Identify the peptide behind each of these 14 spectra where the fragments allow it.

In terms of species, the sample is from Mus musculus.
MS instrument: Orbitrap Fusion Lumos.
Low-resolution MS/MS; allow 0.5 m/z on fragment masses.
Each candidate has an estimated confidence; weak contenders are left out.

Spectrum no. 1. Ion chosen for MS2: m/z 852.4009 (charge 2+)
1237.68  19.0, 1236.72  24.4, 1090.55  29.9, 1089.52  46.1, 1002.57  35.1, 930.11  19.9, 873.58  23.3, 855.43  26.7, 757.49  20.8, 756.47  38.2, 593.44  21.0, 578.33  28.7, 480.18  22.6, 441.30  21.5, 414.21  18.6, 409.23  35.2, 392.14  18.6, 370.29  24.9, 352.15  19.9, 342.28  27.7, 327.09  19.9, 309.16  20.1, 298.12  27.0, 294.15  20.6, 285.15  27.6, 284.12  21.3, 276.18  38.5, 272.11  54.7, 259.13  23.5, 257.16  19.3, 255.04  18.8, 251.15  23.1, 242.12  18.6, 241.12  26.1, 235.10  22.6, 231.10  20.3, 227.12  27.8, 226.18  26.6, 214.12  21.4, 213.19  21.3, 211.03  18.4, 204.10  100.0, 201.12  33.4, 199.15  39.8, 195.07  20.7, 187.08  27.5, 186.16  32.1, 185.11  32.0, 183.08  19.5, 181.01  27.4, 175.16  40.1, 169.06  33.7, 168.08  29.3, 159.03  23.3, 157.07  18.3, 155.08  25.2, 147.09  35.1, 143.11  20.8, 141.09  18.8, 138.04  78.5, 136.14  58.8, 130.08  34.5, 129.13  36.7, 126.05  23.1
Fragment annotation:
175.16: y1 +R
272.11: y2 +P
409.23: y3 +H
480.18: y4 +A
593.44: y5 +L
756.47: y6 +Y
855.43: y7 +V
1002.57: y8 +F
1089.52: y9 +S
1236.72: y10 +F
159.03: b2 +AS
157.07: y1-H2O
141.09: b2-H2O
136.14: Y immonium
757.49: y6 isotope
1090.55: y9 isotope
1237.68: y10 isotope
Match: AST[Phospho]QFSFVYLAHPR
How sure: 85%
Not ruled out: AS[Phospho]TQFSFVYLAHPR, 15%
Chemical formula: C76H111N20O23P
Precursor error: +0.2 ppm

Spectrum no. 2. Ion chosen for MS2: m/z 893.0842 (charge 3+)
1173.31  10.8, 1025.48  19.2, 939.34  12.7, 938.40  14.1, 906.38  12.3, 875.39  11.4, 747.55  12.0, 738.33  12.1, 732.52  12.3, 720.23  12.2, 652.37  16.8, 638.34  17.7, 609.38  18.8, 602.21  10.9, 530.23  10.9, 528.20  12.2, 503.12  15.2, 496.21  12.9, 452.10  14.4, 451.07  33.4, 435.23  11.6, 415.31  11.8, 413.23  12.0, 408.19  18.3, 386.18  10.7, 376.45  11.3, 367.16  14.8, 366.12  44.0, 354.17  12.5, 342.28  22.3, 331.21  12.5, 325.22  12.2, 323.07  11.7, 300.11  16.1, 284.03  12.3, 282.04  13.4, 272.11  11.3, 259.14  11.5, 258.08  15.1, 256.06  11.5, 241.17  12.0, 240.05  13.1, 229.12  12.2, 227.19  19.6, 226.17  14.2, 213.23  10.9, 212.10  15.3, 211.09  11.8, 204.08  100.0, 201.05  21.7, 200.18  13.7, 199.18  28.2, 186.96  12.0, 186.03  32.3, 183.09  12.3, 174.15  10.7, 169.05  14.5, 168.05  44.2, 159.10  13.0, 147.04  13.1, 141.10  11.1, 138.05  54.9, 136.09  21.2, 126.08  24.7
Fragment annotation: none made
Match: no confident match

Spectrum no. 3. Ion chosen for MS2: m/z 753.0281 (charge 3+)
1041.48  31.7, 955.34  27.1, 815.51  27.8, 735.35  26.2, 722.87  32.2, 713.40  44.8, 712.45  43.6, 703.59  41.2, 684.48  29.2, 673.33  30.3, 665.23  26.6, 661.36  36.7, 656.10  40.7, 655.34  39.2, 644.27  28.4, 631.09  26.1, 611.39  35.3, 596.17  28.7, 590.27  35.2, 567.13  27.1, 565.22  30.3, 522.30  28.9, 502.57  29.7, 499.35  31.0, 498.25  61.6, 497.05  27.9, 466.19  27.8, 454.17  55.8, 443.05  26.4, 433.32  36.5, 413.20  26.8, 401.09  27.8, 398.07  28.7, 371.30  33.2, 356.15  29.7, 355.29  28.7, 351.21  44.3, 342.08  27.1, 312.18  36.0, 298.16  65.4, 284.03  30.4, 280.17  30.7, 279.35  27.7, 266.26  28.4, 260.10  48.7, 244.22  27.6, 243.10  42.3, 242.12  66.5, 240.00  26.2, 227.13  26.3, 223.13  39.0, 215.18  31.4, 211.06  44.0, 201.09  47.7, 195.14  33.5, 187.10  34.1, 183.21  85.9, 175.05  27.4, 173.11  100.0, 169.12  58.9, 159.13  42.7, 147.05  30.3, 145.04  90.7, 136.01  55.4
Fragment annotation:
147.05: y1 +K
351.21: y3 +GF
498.25: y4 +F
611.39: y5 +L
712.45: y6 +T
413.20: y7++ +L
1041.48: y9 +TD
673.33: y12++ +SSE
173.11: b2 +TA
260.10: b3 +S
242.12: b3-H2O
355.29: b4-H2O
145.04: a2
136.01: Y immonium
Match: TASLPLS[Phospho]YSSETDLTLFGFK
How sure: 40%
Not ruled out: TASLPLSYS[Phospho]SETDLTLFGFK, 25%; TASLPLSYSS[Phospho]ETDLTLFGFK, 25%; TASLPLSY[Phospho]SSETDLTLFGFK, 5%

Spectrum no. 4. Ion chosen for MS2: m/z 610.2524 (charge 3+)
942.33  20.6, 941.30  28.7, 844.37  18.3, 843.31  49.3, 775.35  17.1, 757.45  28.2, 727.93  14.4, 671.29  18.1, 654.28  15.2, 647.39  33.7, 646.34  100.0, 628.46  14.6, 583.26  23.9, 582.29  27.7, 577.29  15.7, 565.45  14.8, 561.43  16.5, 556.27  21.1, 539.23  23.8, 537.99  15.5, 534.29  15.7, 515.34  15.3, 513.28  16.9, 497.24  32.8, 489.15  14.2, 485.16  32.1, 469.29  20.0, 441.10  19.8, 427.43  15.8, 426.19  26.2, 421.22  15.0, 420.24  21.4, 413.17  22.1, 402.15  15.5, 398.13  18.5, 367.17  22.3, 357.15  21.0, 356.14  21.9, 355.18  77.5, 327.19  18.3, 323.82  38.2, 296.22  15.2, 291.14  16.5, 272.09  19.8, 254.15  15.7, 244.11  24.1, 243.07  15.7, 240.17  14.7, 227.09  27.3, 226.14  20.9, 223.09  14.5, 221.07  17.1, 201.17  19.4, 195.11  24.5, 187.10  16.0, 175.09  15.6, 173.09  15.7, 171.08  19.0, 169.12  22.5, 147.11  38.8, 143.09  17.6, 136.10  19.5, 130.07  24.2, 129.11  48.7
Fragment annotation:
147.11: y1 +K
291.14: y3 +GS
420.24: y4 +E
646.34: y6 +PE
323.82: y6++
775.35: y7 +E
143.09: b3++ +GRA
654.28: b6 +S[Phospho]MA
941.30: b9 +DGD
129.11: y1-H2O
485.16: b5-H3PO4
556.27: b6-H3PO4
671.29: b7-H3PO4
843.31: b9-H3PO4
647.39: y6 isotope
844.37: b9-H3PO4 isotope
942.33: b9 isotope
Match: GRAS[Phospho]MADGDLEPEEGSK
How sure: 99%
Chemical formula: C69H114N21O33PS
Precursor error: +0.4 ppm

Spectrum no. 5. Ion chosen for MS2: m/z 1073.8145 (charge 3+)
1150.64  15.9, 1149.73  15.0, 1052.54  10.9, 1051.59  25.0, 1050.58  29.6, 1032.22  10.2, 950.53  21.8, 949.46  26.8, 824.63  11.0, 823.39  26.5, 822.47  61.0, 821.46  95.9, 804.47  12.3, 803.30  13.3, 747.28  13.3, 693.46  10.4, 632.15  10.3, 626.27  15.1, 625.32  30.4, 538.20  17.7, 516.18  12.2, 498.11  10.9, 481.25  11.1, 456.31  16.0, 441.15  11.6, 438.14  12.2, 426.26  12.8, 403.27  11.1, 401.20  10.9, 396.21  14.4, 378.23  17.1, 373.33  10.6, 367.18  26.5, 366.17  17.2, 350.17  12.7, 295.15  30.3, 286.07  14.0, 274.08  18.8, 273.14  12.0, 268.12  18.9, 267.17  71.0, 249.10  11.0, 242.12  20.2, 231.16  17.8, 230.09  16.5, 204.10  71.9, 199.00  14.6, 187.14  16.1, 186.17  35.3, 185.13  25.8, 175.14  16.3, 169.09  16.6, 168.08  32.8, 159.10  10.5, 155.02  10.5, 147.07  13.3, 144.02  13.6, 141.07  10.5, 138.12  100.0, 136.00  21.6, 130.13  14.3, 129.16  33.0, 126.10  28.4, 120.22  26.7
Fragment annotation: none made
Match: not identified

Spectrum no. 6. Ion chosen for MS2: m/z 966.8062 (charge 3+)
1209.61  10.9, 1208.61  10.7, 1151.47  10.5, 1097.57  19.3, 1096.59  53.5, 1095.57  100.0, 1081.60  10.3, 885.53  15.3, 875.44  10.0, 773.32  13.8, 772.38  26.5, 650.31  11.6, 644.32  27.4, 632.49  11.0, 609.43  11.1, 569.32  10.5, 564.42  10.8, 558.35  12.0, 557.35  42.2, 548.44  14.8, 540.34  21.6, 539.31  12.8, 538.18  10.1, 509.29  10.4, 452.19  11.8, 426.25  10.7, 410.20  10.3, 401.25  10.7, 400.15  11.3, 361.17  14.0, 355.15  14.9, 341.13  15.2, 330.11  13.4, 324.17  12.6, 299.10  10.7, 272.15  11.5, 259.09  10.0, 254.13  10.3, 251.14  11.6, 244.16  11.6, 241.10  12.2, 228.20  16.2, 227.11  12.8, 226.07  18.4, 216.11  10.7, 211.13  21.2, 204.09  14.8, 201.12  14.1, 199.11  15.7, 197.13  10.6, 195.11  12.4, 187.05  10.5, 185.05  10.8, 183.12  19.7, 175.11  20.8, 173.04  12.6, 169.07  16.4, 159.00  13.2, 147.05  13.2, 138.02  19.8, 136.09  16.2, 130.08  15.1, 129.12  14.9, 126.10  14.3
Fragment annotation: none made
Match: unassigned

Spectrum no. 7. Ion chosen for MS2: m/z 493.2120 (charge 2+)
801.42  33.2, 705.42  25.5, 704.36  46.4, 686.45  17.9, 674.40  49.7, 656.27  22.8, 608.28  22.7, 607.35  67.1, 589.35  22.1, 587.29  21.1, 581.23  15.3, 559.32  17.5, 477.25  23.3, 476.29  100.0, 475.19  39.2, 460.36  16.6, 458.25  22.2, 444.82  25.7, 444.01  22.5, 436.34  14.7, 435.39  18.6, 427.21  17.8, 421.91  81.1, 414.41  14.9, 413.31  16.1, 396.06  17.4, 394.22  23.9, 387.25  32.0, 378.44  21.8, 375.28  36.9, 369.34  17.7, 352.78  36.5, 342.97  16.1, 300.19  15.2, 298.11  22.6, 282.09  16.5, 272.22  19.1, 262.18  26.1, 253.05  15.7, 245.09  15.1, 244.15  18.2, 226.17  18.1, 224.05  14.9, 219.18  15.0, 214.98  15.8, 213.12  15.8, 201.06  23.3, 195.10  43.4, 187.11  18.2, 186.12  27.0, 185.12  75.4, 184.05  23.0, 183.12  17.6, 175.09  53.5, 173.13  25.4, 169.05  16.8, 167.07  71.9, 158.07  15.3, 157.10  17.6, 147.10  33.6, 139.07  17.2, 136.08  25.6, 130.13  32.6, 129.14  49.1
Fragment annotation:
175.09: y1 +R
262.18: y2 +S
375.28: y3 +I
476.29: y4 +T
607.35: y5 +M
704.36: y6 +P
352.78: y6++
282.09: b2 +NS[Phospho]
157.10: y1-H2O
244.15: y2-H2O
458.25: y4-H2O
589.35: y5-H2O
387.25: y7-H3PO4++
184.05: b2-H3PO4
477.25: y4 isotope
608.28: y5 isotope
705.42: y6 isotope
Match: NS[Phospho]PMTISR
How sure: 99%
Chemical formula: C36H65N12O16PS
Precursor error: -0.5 ppm

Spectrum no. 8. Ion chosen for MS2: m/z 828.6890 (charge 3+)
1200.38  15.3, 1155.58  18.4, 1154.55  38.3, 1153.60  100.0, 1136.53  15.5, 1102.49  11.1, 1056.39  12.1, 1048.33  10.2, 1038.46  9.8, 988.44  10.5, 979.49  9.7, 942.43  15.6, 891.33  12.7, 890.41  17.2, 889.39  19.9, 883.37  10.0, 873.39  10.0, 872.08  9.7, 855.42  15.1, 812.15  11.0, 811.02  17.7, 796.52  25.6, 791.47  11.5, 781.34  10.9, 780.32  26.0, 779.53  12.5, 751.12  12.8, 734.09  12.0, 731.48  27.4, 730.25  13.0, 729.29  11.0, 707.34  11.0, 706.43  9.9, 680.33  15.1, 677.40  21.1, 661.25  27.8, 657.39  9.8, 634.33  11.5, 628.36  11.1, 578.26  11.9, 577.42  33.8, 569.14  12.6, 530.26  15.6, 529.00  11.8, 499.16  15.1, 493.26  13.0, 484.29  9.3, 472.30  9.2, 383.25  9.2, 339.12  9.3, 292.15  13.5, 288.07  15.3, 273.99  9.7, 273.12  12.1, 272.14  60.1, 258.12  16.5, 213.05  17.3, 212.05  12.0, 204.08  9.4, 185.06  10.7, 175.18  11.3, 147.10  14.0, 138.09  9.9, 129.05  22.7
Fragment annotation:
175.18: y1 +R
272.14: y2 +P
530.26: y4 +EE
661.25: y5 +M
855.42: y7 +GH
942.43: y8 +S
1056.39: y9 +N
1153.60: y10 +P
577.42: y10++
292.15: b2 +KY
493.26: b4 +SN
889.39: b7 +S[Phospho]DN
988.44: b8 +V
383.25: y3-H2O
1038.46: y9-H2O
1136.53: y10-NH3
677.40: b6-H3PO4
339.12: b6-H3PO4++
657.39: b11-H2O++
1154.55: y10 isotope
Match: KYSNS[Phospho]DNVETIPNSGHMEEPR
How sure: 80%
Not ruled out: KYS[Phospho]NSDNVETIPNSGHMEEPR, 20%

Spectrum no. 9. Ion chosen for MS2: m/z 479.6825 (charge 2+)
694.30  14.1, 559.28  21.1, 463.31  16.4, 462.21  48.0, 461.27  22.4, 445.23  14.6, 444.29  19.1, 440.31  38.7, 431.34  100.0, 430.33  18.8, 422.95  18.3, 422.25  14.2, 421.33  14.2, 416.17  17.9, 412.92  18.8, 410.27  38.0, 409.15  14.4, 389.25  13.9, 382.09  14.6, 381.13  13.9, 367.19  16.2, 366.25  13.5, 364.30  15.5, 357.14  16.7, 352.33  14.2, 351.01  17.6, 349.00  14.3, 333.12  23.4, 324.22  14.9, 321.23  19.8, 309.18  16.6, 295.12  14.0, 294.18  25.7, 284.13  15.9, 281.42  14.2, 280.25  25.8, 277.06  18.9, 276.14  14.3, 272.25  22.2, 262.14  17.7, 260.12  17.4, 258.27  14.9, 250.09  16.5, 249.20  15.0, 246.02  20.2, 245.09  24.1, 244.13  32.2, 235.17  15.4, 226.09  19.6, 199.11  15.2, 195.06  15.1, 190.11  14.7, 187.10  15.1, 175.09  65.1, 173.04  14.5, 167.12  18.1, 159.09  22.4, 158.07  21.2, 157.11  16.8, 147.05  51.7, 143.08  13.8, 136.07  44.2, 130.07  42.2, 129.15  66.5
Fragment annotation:
147.05: y1 +K
276.14: y2 +E
333.12: y3 +G
462.21: y4 +E
559.28: y5 +P
129.15: y1-H2O
382.09: b3-H2O
463.31: y4 isotope
Match: MS[Phospho]TPEGEK
How sure: 85%
Not ruled out: MST[Phospho]PEGEK, 15%
Chemical formula: C35H60N9O18PS
Precursor error: -1.1 ppm

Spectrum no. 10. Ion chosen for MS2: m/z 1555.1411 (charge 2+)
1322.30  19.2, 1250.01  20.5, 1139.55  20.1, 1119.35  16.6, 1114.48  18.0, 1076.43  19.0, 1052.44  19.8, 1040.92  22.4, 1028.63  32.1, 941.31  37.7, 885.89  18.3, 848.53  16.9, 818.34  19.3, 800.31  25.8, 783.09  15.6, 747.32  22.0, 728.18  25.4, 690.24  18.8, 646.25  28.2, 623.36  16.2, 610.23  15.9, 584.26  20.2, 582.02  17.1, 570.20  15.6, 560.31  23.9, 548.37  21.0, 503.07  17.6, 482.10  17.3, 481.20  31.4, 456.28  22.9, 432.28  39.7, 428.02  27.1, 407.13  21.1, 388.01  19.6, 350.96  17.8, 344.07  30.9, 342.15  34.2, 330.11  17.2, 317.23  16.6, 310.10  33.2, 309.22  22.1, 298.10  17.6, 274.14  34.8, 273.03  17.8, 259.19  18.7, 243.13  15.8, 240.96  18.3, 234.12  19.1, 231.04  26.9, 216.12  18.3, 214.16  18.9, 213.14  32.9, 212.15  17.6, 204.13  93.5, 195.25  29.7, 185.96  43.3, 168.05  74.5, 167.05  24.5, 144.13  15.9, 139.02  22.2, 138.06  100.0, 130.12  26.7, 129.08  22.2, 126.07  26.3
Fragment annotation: none made
Match: no reliable match

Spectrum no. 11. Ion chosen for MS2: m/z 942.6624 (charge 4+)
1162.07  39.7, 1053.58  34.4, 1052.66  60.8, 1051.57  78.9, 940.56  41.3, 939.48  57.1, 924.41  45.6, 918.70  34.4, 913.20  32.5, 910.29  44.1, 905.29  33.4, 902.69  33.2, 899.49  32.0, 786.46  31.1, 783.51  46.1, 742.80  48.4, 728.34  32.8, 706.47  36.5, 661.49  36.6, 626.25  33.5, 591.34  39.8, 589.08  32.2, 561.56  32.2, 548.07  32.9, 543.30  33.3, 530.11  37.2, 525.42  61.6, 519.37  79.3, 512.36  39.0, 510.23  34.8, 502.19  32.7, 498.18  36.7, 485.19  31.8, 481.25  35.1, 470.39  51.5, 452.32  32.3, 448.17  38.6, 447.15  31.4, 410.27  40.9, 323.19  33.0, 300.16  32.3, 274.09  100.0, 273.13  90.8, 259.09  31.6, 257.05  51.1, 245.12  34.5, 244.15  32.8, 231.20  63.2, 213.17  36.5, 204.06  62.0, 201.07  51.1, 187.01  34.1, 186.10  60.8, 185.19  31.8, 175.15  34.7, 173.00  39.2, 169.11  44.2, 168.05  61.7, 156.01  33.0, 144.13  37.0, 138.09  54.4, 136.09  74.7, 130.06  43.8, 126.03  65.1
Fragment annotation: none made
Match: unknown

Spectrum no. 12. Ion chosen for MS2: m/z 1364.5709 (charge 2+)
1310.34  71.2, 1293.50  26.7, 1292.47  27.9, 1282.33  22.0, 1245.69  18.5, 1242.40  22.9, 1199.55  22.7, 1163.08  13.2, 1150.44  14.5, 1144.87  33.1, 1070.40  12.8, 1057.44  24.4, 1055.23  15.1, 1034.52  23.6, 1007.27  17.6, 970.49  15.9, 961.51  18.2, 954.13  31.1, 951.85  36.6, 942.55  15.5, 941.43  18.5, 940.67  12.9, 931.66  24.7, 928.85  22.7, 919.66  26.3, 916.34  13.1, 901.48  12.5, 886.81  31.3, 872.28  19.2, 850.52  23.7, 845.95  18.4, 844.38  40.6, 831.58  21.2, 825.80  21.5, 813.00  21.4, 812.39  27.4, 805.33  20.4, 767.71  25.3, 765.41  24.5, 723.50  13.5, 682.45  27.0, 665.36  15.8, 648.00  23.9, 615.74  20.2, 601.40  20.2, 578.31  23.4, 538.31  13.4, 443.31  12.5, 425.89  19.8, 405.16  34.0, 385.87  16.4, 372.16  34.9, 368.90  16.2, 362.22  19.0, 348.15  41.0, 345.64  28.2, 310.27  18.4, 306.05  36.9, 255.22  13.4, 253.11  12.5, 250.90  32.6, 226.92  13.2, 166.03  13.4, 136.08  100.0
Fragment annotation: none made
Match: unidentified

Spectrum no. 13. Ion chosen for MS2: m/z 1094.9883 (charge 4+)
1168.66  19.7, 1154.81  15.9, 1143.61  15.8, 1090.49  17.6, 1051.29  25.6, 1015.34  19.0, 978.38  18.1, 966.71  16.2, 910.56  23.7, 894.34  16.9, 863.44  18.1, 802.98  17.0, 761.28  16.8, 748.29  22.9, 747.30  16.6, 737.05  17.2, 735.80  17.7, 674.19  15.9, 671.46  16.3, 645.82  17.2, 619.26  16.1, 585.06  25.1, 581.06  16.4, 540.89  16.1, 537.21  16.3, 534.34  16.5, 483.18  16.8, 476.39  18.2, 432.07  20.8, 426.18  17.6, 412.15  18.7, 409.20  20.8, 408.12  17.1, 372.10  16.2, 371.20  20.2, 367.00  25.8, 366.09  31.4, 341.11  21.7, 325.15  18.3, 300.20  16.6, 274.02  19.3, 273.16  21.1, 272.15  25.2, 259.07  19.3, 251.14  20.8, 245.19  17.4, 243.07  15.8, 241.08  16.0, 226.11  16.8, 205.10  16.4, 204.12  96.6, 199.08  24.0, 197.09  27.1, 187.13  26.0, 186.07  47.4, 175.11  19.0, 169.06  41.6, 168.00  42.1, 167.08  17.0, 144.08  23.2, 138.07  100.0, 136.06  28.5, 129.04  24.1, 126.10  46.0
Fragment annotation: none made
Match: unassigned

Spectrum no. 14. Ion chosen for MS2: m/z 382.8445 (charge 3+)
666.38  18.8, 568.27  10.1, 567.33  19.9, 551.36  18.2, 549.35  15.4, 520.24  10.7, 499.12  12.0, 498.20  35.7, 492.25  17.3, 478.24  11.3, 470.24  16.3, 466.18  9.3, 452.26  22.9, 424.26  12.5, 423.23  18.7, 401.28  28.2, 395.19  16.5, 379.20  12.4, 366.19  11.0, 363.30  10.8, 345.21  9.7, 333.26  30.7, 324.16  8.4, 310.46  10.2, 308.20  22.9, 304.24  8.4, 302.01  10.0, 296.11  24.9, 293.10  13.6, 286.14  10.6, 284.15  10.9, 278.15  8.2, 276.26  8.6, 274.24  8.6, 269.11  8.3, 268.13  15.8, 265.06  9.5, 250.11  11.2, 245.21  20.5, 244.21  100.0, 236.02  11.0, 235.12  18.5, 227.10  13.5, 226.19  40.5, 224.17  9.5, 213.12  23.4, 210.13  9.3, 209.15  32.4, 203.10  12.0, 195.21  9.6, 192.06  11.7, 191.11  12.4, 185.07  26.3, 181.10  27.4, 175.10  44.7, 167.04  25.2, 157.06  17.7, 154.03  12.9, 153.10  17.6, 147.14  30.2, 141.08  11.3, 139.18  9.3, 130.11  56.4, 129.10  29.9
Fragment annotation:
147.14: y1 +K
244.21: y2 +P
452.26: y4 +AH
551.36: y5 +V
276.26: y5++
666.38: y6 +D
203.10: b2 +TT
129.10: y1-H2O
130.11: y1-NH3
226.19: y2-H2O
185.07: b2-H2O
286.14: b3-H3PO4
498.20: b5-H3PO4
175.10: a2
499.12: b5-H3PO4 isotope
Match: TTT[Phospho]PDVAHPK
How sure: 80%
Not ruled out: TT[Phospho]TPDVAHPK, 10%; T[Phospho]TTPDVAHPK, 10%